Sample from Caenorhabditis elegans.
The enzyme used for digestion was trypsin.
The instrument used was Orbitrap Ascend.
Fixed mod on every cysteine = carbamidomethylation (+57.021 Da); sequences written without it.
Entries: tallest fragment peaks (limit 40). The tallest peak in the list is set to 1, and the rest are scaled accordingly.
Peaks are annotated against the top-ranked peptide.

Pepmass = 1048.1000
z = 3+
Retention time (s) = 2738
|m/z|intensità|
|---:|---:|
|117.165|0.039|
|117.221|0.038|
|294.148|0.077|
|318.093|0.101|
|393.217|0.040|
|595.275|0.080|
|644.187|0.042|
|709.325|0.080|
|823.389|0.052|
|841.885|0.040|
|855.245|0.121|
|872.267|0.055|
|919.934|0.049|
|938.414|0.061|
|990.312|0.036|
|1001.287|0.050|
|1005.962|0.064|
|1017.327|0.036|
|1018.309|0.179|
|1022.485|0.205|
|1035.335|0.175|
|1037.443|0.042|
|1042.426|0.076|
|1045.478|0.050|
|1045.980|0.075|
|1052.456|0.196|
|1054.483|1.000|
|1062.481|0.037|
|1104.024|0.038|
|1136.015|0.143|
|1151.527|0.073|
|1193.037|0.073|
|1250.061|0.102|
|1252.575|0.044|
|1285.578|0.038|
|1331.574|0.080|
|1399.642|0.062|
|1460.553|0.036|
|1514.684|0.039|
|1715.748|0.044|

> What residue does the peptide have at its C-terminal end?
Lysine, K.

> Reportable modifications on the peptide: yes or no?
Yes: dioxidation on M5 and oxidation on M26.

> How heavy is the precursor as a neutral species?
It is 3141.278 Da, since (m/z − 1.00728) × 3 gives that value.

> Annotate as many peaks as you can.
* 294.148 = y2+ +M[Oxidation]K
* 393.217 = y3+ +V
* 595.275 = y5+ +SD
* 823.389 = y7+ +EV
* 938.414 = y8+ +D
* 1052.456 = y9+ +N
* 1151.527 = y10+ +V
* 1252.575 = y11+ +T
* 1399.642 = y12+ +F
* 841.885 = y15++ +PAD
* 919.934 = y16++ +R
* 1005.962 = y18++ +GD
* 1054.483 = y19++ +P
* 1136.015 = y20++ +Y
* 1193.037 = y21++ +N
* 1250.061 = y22++ +N
* 1331.574 = y23++ +M[Dioxidation]
* 318.093 = b3+ +SDD
* 644.187 = b5+ +YM[Dioxidation]
* 872.267 = b7+ +NN
* 1035.335 = b8+ +Y
* 1022.485 = y19-CH4SO++
* 1045.478 = y19-H2O++
* 1045.980 = y19-NH3++
* 1104.024 = y20-CH4SO++
* 855.245 = b7-NH3+
* 1017.327 = b8-H2O+
* 1018.309 = b8-NH3+
* 1042.426 = precursor-NH3+++

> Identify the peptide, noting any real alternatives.
SDDYM[Dioxidation]NNYPGDRPADFTVNDEVSDVM[Oxidation]K
Estimated probability: 90%

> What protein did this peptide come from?
Condensin complex subunit dpy-26 (dpy-26, G5EGE9), residues 583 to 609.

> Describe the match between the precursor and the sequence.
Calculated m/z: 1048.1011; error: -1.1 ppm.